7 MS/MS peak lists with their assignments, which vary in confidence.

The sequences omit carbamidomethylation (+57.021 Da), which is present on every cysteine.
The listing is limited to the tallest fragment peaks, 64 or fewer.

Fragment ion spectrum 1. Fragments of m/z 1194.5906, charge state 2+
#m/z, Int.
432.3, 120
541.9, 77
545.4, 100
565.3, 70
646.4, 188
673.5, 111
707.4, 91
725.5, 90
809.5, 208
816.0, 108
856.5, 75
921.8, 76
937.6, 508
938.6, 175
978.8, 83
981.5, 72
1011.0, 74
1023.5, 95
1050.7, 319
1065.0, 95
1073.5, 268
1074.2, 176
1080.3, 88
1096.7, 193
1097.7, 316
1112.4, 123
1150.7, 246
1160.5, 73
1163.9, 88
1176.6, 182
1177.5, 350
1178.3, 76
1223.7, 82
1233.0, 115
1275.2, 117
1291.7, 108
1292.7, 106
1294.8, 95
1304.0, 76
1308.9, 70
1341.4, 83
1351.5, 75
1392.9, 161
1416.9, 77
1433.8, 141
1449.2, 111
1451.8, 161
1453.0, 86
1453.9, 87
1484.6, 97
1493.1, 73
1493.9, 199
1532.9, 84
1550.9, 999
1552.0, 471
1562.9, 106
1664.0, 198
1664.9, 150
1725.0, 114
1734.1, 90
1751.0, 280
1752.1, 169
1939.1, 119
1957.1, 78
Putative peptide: EVDFFSIGTNDLIQYTLAADR
Certainty: 99%
Peak labels: {"432.3": "y4", "545.4": "y5", "646.4": "y6", "707.4": "b6-H2O", "725.5": "b6", "809.5": "y7", "937.6": "y8", "938.6": "y8 isotope", "1050.7": "y9", "1392.9": "y12", "1433.8": "b13-H2O", "1451.8": "b13", "1493.9": "y13", "1532.9": "y14-H2O", "1550.9": "y14", "1552.0": "y14 isotope", "1562.9": "b14-NH3", "1664.0": "y15", "1664.9": "y15 isotope", "1725.0": "b15-H2O", "1751.0": "y16", "1752.1": "y16 isotope", "1939.1": "b17-H2O", "1957.1": "b17"}

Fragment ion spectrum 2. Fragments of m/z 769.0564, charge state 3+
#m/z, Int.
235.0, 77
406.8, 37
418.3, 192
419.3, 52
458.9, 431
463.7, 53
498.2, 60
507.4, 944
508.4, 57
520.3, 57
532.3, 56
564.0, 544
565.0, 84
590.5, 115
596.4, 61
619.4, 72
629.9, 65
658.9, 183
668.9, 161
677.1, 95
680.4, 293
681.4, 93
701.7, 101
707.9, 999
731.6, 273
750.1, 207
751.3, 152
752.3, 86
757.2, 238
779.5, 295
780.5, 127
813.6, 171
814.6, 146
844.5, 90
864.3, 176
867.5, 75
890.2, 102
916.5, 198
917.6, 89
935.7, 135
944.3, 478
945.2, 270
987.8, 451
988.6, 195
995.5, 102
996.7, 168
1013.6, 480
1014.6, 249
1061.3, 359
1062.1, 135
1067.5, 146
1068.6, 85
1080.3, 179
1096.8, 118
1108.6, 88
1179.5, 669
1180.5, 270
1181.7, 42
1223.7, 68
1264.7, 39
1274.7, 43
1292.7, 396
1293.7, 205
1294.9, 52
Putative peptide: IAFSCVEKEDIPHVFDSIAK
Certainty: 99%
Peak labels: {"418.3": "y4", "419.3": "b4", "458.9": "y8^2+", "507.4": "y9^2+", "564.0": "y10^2+", "590.5": "b10^2+", "658.9": "y17^3+ or b17^3+", "677.1": "y12-H2O^2+", "680.4": "y6", "681.4": "y6 isotope", "707.9": "y18^3+", "731.6": "y19^3+", "750.1": "y13^2+", "779.5": "y7", "780.5": "y7 isotope", "813.6": "b14^2+", "864.3": "y15^2+", "916.5": "y8", "917.6": "y8 isotope", "944.3": "y16^2+", "987.8": "y17^2+", "995.5": "y9-H2O", "1013.6": "y9", "1014.6": "y9 isotope", "1061.3": "y18^2+", "1080.3": "b19^2+", "1096.8": "y19^2+", "1108.6": "y10-H2O", "1179.5": "b10", "1180.5": "b10 isotope", "1223.7": "y11-H2O", "1274.7": "b11-H2O", "1292.7": "b11", "1293.7": "b11 isotope"}

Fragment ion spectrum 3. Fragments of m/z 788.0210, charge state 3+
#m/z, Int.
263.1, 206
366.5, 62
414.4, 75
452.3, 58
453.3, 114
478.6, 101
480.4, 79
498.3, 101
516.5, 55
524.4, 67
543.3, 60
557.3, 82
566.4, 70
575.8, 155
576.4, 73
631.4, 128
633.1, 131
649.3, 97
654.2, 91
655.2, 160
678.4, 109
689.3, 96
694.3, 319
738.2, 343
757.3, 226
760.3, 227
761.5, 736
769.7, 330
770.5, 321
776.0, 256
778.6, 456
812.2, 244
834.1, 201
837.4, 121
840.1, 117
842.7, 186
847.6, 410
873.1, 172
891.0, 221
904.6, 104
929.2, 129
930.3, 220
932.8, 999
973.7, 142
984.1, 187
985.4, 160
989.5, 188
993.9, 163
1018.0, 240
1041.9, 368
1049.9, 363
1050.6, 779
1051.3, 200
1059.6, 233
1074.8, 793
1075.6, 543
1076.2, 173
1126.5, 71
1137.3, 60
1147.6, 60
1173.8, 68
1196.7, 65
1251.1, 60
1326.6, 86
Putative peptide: QSDNPFANANGPIDISDDDLPF
Certainty: 60%
Peak labels: {"263.1": "y2", "524.4": "b5-H2O", "689.3": "b6", "760.3": "b7", "993.9": "b19^2+", "1050.6": "b20^2+", "1059.6": "b10", "1326.6": "b13"}

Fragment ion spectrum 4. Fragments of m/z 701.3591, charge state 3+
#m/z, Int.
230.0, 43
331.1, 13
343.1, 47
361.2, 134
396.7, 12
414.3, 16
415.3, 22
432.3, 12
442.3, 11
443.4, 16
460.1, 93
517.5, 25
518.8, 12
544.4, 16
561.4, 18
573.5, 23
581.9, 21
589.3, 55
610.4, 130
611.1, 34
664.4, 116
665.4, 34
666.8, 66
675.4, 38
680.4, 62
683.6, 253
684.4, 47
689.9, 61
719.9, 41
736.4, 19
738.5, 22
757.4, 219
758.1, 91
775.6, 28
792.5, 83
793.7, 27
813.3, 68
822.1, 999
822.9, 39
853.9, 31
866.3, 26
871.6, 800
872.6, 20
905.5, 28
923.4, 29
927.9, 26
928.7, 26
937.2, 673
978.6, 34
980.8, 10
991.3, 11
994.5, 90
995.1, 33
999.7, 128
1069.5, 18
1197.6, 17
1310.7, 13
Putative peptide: NDMVEFFGEKLQGFLVTK
Certainty: 99%
Peak labels: {"230.0": "b2", "343.1": "b3-H2O", "361.2": "b3", "460.1": "b4 or y4", "517.5": "y9^2+", "581.9": "y10^2+", "610.4": "y11^2+", "664.4": "y6", "665.4": "y6 isotope", "683.6": "y12^2+", "719.9": "b12^2+", "757.4": "y13^2+", "792.5": "y7", "793.7": "y7 isotope", "822.1": "y14^2+ or b14^2+", "866.3": "b7-NH3", "871.6": "y15^2+", "905.5": "y8", "923.4": "b8-NH3", "937.2": "y16^2+", "978.6": "b17^2+", "994.5": "y17^2+"}

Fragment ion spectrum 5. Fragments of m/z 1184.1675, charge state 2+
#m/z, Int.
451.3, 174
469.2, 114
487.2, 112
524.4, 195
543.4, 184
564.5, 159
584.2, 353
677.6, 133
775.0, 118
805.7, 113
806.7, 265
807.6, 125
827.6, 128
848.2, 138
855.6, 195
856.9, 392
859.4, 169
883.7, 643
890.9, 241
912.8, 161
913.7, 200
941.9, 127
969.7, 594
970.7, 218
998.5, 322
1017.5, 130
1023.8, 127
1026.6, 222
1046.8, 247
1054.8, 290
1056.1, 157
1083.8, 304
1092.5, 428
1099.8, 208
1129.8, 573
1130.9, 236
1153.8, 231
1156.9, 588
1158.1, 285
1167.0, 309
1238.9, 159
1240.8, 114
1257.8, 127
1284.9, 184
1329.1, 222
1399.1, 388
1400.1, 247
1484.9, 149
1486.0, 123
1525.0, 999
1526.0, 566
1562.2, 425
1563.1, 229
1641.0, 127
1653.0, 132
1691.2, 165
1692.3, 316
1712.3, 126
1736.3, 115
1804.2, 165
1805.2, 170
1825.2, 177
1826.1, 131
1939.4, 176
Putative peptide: IAHEILEYNKGTDNLILLGIK
Certainty: 99%
Peak labels: {"564.5": "b5", "677.6": "b6", "806.7": "b7", "807.6": "b7 isotope", "856.9": "b15^2+", "883.7": "y8", "969.7": "b8", "970.7": "b8 isotope", "1023.8": "y18^2+", "1054.8": "b19^2+", "1083.8": "b9", "1092.5": "y19^2+", "1099.8": "y10", "1156.9": "y11", "1240.8": "a11", "1284.9": "y12", "1399.1": "y13", "1400.1": "y13 isotope", "1484.9": "b13", "1486.0": "b13 isotope", "1562.2": "y14", "1563.1": "y14 isotope", "1691.2": "y15", "1804.2": "y16", "1805.2": "y16 isotope", "1825.2": "b16", "1826.1": "b16 isotope"}

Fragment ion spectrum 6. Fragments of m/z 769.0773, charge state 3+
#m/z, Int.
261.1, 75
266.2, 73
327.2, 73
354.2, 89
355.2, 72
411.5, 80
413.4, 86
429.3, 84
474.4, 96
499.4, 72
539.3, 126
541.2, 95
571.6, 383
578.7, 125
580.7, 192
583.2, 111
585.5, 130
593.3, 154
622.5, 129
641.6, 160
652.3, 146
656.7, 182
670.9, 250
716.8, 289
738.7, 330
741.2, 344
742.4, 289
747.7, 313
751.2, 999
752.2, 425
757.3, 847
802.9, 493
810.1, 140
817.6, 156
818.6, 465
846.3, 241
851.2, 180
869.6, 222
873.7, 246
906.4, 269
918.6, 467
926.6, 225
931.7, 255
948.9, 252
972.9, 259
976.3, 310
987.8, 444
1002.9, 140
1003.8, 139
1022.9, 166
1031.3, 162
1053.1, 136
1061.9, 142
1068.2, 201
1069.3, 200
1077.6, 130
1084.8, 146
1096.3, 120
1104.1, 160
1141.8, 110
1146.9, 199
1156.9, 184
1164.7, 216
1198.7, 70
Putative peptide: QLLNQFEGFSPLITNEIVSR
Certainty: 90%
Peak labels: {"327.2": "a3", "474.4": "y4", "571.6": "y10^2+", "583.2": "b10^2+", "585.5": "y5-H2O", "622.5": "b11-H2O^2+", "818.6": "y7", "873.7": "b7", "931.7": "y8", "976.3": "y17^2+", "1022.9": "b18^2+", "1077.6": "b9", "1141.8": "y10", "1164.7": "b10"}

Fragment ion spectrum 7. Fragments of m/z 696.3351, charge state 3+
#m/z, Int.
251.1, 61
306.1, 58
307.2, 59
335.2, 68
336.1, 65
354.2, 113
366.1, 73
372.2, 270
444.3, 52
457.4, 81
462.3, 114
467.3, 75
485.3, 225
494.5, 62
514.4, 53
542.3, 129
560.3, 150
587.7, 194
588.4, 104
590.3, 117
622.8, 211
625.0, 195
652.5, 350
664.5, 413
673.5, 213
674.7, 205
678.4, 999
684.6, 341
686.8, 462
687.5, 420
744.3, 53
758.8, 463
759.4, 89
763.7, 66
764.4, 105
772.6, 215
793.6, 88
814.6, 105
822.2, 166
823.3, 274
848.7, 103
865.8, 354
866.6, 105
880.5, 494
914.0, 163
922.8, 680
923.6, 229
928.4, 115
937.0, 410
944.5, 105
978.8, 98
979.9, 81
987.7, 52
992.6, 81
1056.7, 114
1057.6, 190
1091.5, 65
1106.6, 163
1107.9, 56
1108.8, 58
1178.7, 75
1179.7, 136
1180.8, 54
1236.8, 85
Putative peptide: LTLNEGNTPLIHCENM(ox)SK
Certainty: 85%
Peak labels: {"622.8": "y10^2+", "625.0": "y16^3+", "652.5": "b12^2+", "664.5": "y11-H2O^2+", "673.5": "y11^2+", "758.8": "y13^2+", "814.6": "y14-H2O^2+", "823.3": "y14^2+", "880.5": "y15^2+", "937.0": "y16^2+", "987.7": "y17^2+"}

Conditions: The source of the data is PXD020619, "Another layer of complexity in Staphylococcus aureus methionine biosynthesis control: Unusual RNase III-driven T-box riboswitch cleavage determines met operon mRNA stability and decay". In terms of species, the sample is from Staphylococcus aureus subsp. aureus str. Newman. The proteins were cleaved with trypsin. Fragment tolerance: 0.5 m/z.